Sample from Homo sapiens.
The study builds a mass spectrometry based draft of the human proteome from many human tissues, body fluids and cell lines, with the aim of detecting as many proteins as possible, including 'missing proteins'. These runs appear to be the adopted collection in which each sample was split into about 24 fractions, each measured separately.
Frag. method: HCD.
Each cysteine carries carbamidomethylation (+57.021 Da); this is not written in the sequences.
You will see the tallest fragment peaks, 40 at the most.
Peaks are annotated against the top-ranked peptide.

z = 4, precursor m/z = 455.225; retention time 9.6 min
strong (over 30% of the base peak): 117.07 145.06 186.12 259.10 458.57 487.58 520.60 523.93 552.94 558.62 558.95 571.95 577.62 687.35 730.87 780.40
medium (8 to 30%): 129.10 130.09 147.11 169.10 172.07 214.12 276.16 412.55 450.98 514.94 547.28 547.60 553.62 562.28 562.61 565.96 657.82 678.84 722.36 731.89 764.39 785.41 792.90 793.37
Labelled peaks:
y1 +K: 147.11
y2 +E: 276.16
y11++: 687.35
y11+++: 458.57
y12++ +S: 730.87
y12+++: 487.58
y13++ +V: 780.40
y13+++: 520.60
y14+++ +N: 558.62
y15+++ +G: 577.62
b2 +SG: 145.06
b3 +N: 259.10
y1-H2O: 129.10
y1-NH3: 130.09
y11-NH3++: 678.84
y12-NH3++: 722.36
b11-H2O++: 562.28
a2: 117.07
int(GN): 172.07
int(NV-CO): 186.12
int(NV): 214.12
y14+++ isotope: 558.95
Shortlist:
  SGNVSPGTRREYHTEK (90%)
Chemical formula: C75H120N26O27
From protein: Fibrinogen alpha chain (FGA, P02671)
Protein positions: 417-432